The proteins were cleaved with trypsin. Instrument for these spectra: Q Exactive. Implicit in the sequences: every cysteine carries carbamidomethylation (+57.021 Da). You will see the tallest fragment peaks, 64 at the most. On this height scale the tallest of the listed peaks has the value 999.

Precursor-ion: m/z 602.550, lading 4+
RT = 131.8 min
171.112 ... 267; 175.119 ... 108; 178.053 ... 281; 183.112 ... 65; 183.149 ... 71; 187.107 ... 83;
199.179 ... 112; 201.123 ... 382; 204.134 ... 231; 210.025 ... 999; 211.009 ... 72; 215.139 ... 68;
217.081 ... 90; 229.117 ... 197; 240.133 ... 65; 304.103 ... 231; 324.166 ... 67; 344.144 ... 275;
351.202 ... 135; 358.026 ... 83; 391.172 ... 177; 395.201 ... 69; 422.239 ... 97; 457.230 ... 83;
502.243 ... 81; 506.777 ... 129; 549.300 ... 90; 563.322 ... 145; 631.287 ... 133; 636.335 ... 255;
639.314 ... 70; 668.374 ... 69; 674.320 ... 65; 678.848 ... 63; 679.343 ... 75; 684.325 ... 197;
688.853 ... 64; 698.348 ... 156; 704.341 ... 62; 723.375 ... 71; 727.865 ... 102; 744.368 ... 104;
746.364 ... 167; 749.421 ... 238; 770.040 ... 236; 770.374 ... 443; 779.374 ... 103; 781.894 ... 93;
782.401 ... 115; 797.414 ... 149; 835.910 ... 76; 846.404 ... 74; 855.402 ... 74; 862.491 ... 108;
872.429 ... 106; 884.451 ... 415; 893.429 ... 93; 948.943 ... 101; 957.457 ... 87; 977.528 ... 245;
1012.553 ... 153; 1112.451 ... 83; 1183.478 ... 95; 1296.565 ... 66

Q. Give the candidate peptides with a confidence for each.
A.
- VASVHQDLSDDDIKSVFEAFGK (99%)

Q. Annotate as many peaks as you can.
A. y14-H2O^2 at 770.374; y8 at 884.451; DDI internal at 344.144; b2 at 171.112; y21^3 at 770.040; y2 at 204.134; y18^3 at 684.325; y20^3 at 746.364; y6 at 698.348; y9 at 1012.553; y7 at 797.414; y10^2 at 563.322; y3 at 351.202; y9^2 at 506.777; y14^2 at 779.374; y17-NH3^2 at 948.943; y4 at 422.239; y16^2 at 893.429; y17^2 at 957.457; y2-NH3 at 187.107; y15^2 at 835.910; ASVH internal at 395.201; SVH internal at 324.166; b3-H2O at 240.133

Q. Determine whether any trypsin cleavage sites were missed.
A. 1, namely after K14.